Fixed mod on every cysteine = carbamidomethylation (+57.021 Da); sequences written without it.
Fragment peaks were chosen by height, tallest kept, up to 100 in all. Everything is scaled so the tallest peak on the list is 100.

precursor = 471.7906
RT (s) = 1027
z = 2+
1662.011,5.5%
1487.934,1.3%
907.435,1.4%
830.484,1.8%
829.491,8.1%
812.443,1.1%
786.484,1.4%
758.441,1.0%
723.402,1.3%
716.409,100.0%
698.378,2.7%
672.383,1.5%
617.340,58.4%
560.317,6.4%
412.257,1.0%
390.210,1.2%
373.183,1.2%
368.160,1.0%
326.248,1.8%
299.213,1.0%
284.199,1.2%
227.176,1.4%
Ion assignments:
mz,ion
390.210,y3
560.317,y5
617.340,y6
716.409,y7
829.491,y8
227.176,b2
326.248,b3
373.183,y3-NH3
Candidates:
1. IIVGGITNR (prob. 99%)
Chemical formula: C41H75N13O12 | Theoretical neutral mass: 941.5658 Da | Explained intensity: 88% | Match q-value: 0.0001 | Precursor neutral mass: 941.567 Da | Order not shown by the fragments: G5-I6, T7-R9

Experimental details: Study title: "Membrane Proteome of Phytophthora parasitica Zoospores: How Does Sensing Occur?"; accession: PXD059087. Sample from Phytophthora nicotianae. Sample details: material: zoospore flagella membrane fraction; time: zoospore stage; medium: V8 liquid medium, then 2% water agar for 7 days, zoospores released in water; extract: membrane-enriched (Mem-PER), SDS-PAGE gel band in-gel tryptic digest. For digestion, trypsin was used. The instrument in this experiment was timsTOF Pro.